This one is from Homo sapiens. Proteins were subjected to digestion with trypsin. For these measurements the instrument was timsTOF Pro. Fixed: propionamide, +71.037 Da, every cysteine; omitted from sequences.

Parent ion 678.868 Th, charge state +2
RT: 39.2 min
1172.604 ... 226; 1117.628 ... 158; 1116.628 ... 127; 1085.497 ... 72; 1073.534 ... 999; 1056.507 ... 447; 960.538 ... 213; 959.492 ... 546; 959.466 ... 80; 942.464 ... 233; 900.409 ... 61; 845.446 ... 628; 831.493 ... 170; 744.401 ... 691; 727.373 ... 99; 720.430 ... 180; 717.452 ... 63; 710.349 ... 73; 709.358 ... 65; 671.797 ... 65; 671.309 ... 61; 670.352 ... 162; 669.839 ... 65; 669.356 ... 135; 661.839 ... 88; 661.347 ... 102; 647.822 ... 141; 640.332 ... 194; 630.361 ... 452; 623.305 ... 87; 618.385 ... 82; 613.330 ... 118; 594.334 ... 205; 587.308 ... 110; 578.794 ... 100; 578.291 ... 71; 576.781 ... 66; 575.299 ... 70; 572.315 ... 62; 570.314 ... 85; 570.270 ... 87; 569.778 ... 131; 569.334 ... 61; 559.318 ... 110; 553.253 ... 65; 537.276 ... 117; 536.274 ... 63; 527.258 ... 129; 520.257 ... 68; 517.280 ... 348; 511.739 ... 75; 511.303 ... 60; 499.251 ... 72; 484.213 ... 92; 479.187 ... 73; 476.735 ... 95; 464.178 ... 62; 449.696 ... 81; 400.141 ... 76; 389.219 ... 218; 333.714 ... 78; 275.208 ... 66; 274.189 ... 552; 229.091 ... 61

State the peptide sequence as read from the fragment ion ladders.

The precursor m/z of 678.868 at charge 2+ translates to a neutral mass of 1355.721 Da.

y ions read from the C-terminal end; the starting point is water plus a proton (19.018):
y2 274.189: +255.171 = possibly R + V
y3 389.219: +115.030 = D
y4 517.280: +128.061 = Q
y5 630.361: +113.081 = L/I
y6 744.401: +114.040 = N
y7 845.446: +101.045 = T
y8 959.492: +114.046 = N
y9 1073.534: +114.042 = N
y10 1172.604: +99.070 = V
Between the last y ion and the whole peptide (MH+): 184.12 = possibly A + L/I

b fragments, read from the N-terminus, starting with one proton (1.007):
b? 613.330: +612.323 = an unresolved gap
b? 727.373: +114.043 = N

Combined: <gap 184.12>VNNTNLQD<gap 255.171>. These steps give only the mass of each gap. I and L are not distinguished.

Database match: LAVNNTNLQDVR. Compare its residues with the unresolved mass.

The gap of 184.12 is LA, calculated 184.121.
The gap of 255.171 is VR, calculated 255.170.
The peptide's calculated mass is 1355.716 Da.

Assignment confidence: 0.99
Fragment annotation: 1073.534 = y9, 744.401 = y6, 845.446 = y7, 274.189 = y2, 959.492 = y8, 630.361 = y5, 1056.507 = y9-NH3, 517.280 = y4, 942.464 = y8-NH3, 1172.604 = y10, 389.219 = y3, 670.352 = prec-NH3 2+, 613.330 = b6, 537.276 = y9 2+, 578.794 = y10-NH3 2+ isotope, 727.373 = b7, 710.349 = b7-NH3, 578.291 = y10-NH3 2+, 709.358 = b7-H2O